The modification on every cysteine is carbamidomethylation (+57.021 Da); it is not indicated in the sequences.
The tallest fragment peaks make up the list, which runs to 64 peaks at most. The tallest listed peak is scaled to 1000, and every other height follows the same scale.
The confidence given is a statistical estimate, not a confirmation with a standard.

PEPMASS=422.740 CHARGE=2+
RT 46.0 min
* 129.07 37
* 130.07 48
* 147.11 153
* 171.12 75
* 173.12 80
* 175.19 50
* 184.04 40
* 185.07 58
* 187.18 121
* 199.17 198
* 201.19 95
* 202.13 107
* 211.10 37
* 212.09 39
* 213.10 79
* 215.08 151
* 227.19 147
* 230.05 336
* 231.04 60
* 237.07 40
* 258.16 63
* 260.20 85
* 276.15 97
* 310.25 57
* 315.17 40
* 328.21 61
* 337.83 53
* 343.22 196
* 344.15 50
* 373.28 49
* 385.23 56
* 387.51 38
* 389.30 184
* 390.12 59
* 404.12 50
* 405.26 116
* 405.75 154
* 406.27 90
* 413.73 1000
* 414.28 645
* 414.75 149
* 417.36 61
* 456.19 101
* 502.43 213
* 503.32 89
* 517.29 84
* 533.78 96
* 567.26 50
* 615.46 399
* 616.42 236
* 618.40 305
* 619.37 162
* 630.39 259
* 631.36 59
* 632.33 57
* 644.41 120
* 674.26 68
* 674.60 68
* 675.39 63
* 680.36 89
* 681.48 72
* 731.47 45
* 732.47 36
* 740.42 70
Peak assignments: 147.11 -> y1 +K; 276.15 -> y2 +E; 389.30 -> y3 +I; 502.43 -> y4 +L; 615.46 -> y5 +L; 230.05 -> b2 +ND; 343.22 -> b3 +L; 456.19 -> b4 +L; 130.07 -> y1-NH3; 258.16 -> y2-H2O; 212.09 -> b2-H2O; 213.10 -> b2-NH3; 680.36 -> b6-H2O; 202.13 -> a2; 315.17 -> a3; 413.73 -> p-H2O++; 390.12 -> y3 isotope; 503.32 -> y4 isotope
Peptide: NDLLIEK, probability 0.99
Calculated mass: 843.4702 Da
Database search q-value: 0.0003
Protein: K Homology domain-containing protein (AB1Y20_013767, A0AB34IGE5)
Residues: 173-179

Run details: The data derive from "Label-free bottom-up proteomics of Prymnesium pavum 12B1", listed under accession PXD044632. The sample is from Prymnesium parvum. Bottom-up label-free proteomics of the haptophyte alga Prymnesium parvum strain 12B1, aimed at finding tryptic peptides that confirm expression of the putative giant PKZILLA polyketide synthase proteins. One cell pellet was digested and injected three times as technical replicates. Recorded for this sample: strain: 12B1; material: lyophilized cell pellet; extract: tryptic peptides (urea/SDS lysate). Digestion enzyme: trypsin. Spectra were acquired by CID fragmentation; the instrument was Orbitrap Fusion. Fragment tolerance: 0.5 m/z.